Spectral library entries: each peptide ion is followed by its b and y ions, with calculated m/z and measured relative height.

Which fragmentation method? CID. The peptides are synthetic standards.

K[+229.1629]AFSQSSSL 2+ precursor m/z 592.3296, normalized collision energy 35
1. (219.134,14) (y2)
2. (306.166,7) (y3)
3. (332.205,1) (b4++)
4. (393.198,14) (y4)
5. (396.234,3) (b5++)
6. (429.302,15) (b2)
7. (439.750,22) (b6++)
8. (483.266,42) (b7++)
9. (521.257,14) (y5)
10. (526.782,100) (b8++)
11. (576.371,31) (b3)
12. (608.289,14) (y6)
13. (663.403,14) (b4)
14. (755.357,8) (y7)
15. (791.461,38) (b5)
16. (878.493,27) (b6)
17. (965.525,23) (b7)

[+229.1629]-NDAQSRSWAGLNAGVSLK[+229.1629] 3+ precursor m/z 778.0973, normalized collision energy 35
1. (344.213,7) (b1)
2. (366.744,1) (y5++)
3. (376.276,27) (y1)
4. (402.263,1) (y6++)
5. (451.238,7) (b6++)
6. (459.240,43) (b2)
7. (489.360,14) (y2)
8. (494.754,5) (b7++)
9. (515.827,2) (y8++)
10. (530.277,6) (b3)
11. (544.337,2) (y9++)
12. (576.392,52) (y3)
13. (579.856,3) (y10++)
14. (587.794,5) (b8++)
15. (623.312,11) (b9++)
16. (651.823,17) (b10++)
17. (658.336,9) (b4)
18. (675.460,14) (y4)
19. (708.365,22) (b11++)
20. (716.411,6) (y12++)
21. (732.482,41) (y5)
22. (745.368,27) (b5)
23. (765.387,14) (b12++)
24. (794.462,3) (y13++)
25. (800.905,31) (b13++)
26. (803.519,20) (y6)
27. (829.416,48) (b14++)
28. (837.978,8) (y14++)
29. (878.950,24) (b15++)
30. (901.469,7) (b6)
31. (917.562,17) (y7)
32. (922.466,23) (b16++)
33. (937.526,100) (y16++)
34. (979.008,13) (b17++)
35. (988.501,12) (b7)
36. (995.039,10) (y17++)
37. (1030.646,3) (y8)
38. (1087.667,70) (y9)
39. (1158.704,7) (y10)
40. (1174.580,2) (b8)
41. (1245.617,3) (b9)
42. (1302.639,2) (b10)
43. (1344.784,2) (y11)
44. (1415.723,3) (b11)
45. (1431.816,3) (y12)
46. (1529.766,1) (b12)
47. (1600.803,1) (b13)

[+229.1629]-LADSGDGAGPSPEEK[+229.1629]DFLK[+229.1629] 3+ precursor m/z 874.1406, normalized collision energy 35
1. (343.254,9) (b1)
2. (376.276,14) (y1)
3. (414.291,8) (b2)
4. (489.360,5) (y2)
5. (529.318,52) (b3)
6. (554.860,17) (y5++)
7. (616.350,4) (b4)
8. (619.381,14) (y6++)
9. (636.428,43) (y3)
10. (673.372,3) (b5)
11. (683.903,1) (y7++)
12. (732.429,29) (y8++)
13. (751.455,9) (y4)
14. (775.945,2) (y9++)
15. (788.399,84) (b6)
16. (824.472,16) (y10++)
17. (845.420,7) (b7)
18. (852.982,36) (y11++)
19. (888.501,7) (y12++)
20. (916.457,100) (b8)
21. (935.483,7) (b15++)
22. (973.479,11) (b9)
23. (974.525,7) (y14++)
24. (992.997,29) (b16++)
25. (1003.036,6) (y15++)
26. (1046.552,69) (y16++)
27. (1066.531,7) (b17++)
28. (1070.532,2) (b10)
29. (1104.065,13) (y17++)
30. (1108.713,5) (y5)
31. (1123.073,13) (b18++)
32. (1139.584,21) (y18++)
33. (1157.564,7) (b11)
34. (1237.756,3) (y6)
35. (1366.798,1) (y7)
36. (1383.659,5) (b13)
37. (1463.851,7) (y8)
38. (1512.702,3) (b14)
39. (1550.883,2) (y9)
40. (1647.936,1) (y10)
41. (1704.957,1) (y11)

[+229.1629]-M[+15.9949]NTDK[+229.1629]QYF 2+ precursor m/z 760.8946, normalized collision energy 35
1. (377.206,2) (b1)
2. (491.249,1) (b2)
3. (532.794,6) (b5++)
4. (592.296,3) (b3)
5. (596.823,26) (b6++)
6. (678.355,50) (b7++)
7. (707.323,72) (b4)
8. (814.466,100) (y4)
9. (929.493,7) (y5)
10. (1030.541,6) (y6)
11. (1064.581,1) (b5)
12. (1144.584,13) (y7)

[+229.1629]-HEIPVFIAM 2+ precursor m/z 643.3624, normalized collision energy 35
1. (221.095,2) (y2)
2. (334.180,2) (y3)
3. (403.242,10) (b5++)
4. (476.776,80) (b6++)
5. (481.248,2) (y4)
6. (496.272,1) (b2)
7. (533.318,100) (b7++)
8. (568.837,86) (b8++)
9. (609.356,25) (b3)
10. (677.369,11) (y6)
11. (805.477,12) (b5)
12. (952.545,17) (b6)
13. (1065.629,6) (b7)

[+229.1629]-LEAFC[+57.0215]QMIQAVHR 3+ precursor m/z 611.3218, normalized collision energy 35
1. (175.119,5) (y1)
2. (305.675,5) (y5++)
3. (312.178,20) (y2)
4. (343.254,20) (b1)
5. (362.217,11) (y6++)
6. (411.246,30) (y3)
7. (427.737,5) (y7++)
8. (472.297,11) (b2)
9. (482.283,66) (y4)
10. (491.766,7) (y8++)
11. (543.334,68) (b3)
12. (571.781,16) (y9++)
13. (645.316,3) (y10++)
14. (680.834,4) (y11++)
15. (690.402,100) (b4)
16. (723.426,95) (y6)
17. (745.356,50) (y12++)
18. (829.423,49) (b12++)
19. (850.433,26) (b5)
20. (854.466,41) (y7)
21. (978.492,61) (b6)
22. (982.525,13) (y8)
23. (1109.532,33) (b7)
24. (1142.556,1) (y9)
25. (1222.616,11) (b8)
26. (1520.780,4) (b11)

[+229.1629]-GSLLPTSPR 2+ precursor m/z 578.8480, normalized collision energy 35
1. (175.119,5) (y1)
2. (230.629,21) (y4++)
3. (272.172,6) (y2)
4. (287.192,5) (b1)
5. (359.204,5) (y3)
6. (374.224,16) (b2)
7. (460.251,3) (y4)
8. (487.308,39) (b3)
9. (557.304,75) (y5)
10. (600.392,100) (b4)
11. (670.388,14) (y6)
12. (697.445,4) (b5)
13. (783.472,11) (y7)
14. (798.492,17) (b6)
15. (870.504,12) (y8)
16. (885.524,29) (b7)
17. (982.577,5) (b8)

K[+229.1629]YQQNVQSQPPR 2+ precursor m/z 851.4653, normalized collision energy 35
1. (272.172,1) (y2)
2. (369.224,19) (y3)
3. (497.283,13) (y4)
4. (521.328,17) (b2)
5. (584.315,12) (y5)
6. (603.327,6) (b8++)
7. (649.387,9) (b3)
8. (667.357,1) (b9++)
9. (712.374,30) (y6)
10. (715.883,17) (b10++)
11. (777.446,12) (b4)
12. (811.442,39) (y7)
13. (891.489,15) (b5)
14. (925.485,6) (y8)
15. (990.557,21) (b6)
16. (1053.544,9) (y9)
17. (1118.616,20) (b7)
18. (1181.602,25) (y10)
19. (1205.648,12) (b8)
20. (1333.706,100) (b9)
21. (1430.759,7) (b10)
22. (1527.812,5) (b11)

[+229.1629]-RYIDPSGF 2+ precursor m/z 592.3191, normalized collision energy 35
1. (310.140,2) (y3)
2. (386.271,1) (b1)
3. (389.226,100) (b4++)
4. (407.193,20) (y4)
5. (481.269,2) (b6++)
6. (509.780,3) (b7++)
7. (522.219,1) (y5)
8. (662.419,2) (b3)
9. (777.446,37) (b4)

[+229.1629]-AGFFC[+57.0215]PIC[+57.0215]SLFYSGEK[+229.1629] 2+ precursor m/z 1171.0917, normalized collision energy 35
1. (358.229,3) (b2)
2. (376.276,6) (y1)
3. (505.297,22) (b3)
4. (562.340,11) (y3)
5. (649.372,24) (y4)
6. (652.366,23) (b4)
7. (812.396,79) (b5)
8. (909.449,4) (b6)
9. (959.504,28) (y6)
10. (1020.992,2) (y15++)
11. (1022.533,23) (b7)
12. (1072.588,11) (y7)
13. (1159.620,10) (y8)
14. (1182.564,6) (b8)
15. (1269.596,11) (b9)
16. (1319.650,32) (y9)
17. (1382.680,17) (b10)
18. (1432.734,5) (y10)
19. (1529.787,100) (y11)
20. (1689.818,25) (y12)
21. (1692.812,13) (b12)
22. (1779.844,6) (b13)
23. (1836.865,13) (b14)
24. (1965.908,14) (b15)
25. (1983.955,5) (y14)

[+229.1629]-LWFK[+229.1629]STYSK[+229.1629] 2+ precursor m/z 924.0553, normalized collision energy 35
1. (343.254,33) (b1)
2. (376.276,25) (y1)
3. (463.308,27) (y2)
4. (517.334,2) (b4++)
5. (529.334,27) (b2)
6. (560.850,4) (b5++)
7. (586.358,13) (y6++)
8. (611.373,7) (b6++)
9. (626.371,26) (y3)
10. (659.892,28) (y7++)
11. (676.402,20) (b3)
12. (692.905,8) (b7++)
13. (727.419,24) (y4)
14. (736.421,7) (b8++)
15. (752.932,100) (y8++)
16. (814.451,72) (y5)
17. (1033.660,48) (b4)
18. (1120.692,13) (b5)
19. (1171.709,37) (y6)
20. (1221.740,15) (b6)
21. (1318.777,44) (y7)
22. (1384.803,18) (b7)
23. (1471.835,15) (b8)
24. (1504.856,50) (y8)

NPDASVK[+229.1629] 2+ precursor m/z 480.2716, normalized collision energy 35
1. (212.103,12) (b2)
2. (317.210,1) (y4++)
3. (327.130,5) (b3)
4. (374.724,3) (y5++)
5. (376.276,100) (y1)
6. (398.167,35) (b4)
7. (423.250,55) (y6++)
8. (475.344,37) (y2)
9. (485.199,2) (b5)
10. (562.376,68) (y3)
11. (584.267,16) (b6)
12. (633.413,41) (y4)
13. (748.440,14) (y5)